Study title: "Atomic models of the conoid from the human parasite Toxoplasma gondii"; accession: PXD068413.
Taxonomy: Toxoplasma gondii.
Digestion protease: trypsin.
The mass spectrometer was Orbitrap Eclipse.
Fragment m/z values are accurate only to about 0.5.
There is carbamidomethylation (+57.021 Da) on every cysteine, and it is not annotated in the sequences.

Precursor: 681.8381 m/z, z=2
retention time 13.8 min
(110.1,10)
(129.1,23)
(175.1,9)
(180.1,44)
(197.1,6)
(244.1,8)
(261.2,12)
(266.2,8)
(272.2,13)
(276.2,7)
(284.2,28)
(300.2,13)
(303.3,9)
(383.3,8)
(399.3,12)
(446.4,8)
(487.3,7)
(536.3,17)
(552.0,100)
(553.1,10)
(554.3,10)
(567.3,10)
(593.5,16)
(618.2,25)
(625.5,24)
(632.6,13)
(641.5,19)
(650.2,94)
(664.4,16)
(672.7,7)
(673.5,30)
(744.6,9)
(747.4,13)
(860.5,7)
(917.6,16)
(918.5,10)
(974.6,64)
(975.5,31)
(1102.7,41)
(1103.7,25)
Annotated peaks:
ion	m/z
y1+	175.1
b2+	261.2
y2+	303.3
b4+	446.4
y10++	552.0
y5+	618.2
y11++	625.5
p-H2O++	672.7
y6+	747.4
y7+	860.5
y8+	917.6
y8+ iso1	918.5
y9+	974.6
y9+ iso1	975.5
y10+	1102.7
y10+ iso1	1103.7
ID: LM(ox)KGGLEGEEQR
Confidence: high, 99%
Molecular formula: C55H95N17O21S
Calculated mass: 1361.6609 Da
Precursor error: +0.5 ppm
Matched intensity: 48%
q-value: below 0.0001
Source protein: Ribosomal protein RPS20 (RPS20, A0A125YYM8)
Location: 119-130
Protein's organism: Toxoplasma gondii
Observed mass: 1361.662 Da